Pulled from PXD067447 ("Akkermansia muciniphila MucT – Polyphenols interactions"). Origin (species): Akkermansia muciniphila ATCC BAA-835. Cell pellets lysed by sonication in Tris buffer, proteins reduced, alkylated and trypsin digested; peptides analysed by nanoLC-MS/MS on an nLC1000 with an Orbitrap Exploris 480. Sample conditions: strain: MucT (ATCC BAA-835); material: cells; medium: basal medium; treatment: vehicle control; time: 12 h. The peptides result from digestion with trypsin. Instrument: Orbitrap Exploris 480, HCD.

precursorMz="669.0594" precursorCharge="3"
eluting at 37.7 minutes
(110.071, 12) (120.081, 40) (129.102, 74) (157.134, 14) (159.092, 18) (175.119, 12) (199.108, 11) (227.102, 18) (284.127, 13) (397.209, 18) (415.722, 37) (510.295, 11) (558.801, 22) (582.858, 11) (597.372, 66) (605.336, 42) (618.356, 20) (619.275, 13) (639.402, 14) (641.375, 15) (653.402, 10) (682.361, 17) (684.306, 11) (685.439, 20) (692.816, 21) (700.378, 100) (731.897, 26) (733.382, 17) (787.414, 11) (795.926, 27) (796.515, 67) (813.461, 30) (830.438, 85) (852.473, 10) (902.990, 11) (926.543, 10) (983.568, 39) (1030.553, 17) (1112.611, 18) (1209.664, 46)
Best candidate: RVLIDAKPEGLLPEWLR
Match probability: 99%
Chemical formula: C93H153N25O24
Explained intensity: 48%
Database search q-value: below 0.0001
Source protein: Chaperone protein HtpG (htpG, B2UP42)
Peak annotations: 120.081 b(2)-NH3++; 159.092 W immonium; 175.119 y(1); 199.108 internal PE-CO; 227.102 internal PE; 284.127 internal PEG; 397.209 internal PEGL; 510.295 internal PEGLL; 597.372 b(5); 605.336 y(10)++; 653.402 b(12)++; 682.361 y(5)-H2O; 700.378 y(5); 813.461 y(6); 926.543 y(7); 983.568 y(8); 1112.611 y(9); 1209.664 y(10)
Probable second peptide in the scan: IHDKEEANWNFFLSLPDVDRTK (4+, m/z 669.34): 618.356 y(5); 733.382 y(6); 830.438 y(7); 1030.553 y(9)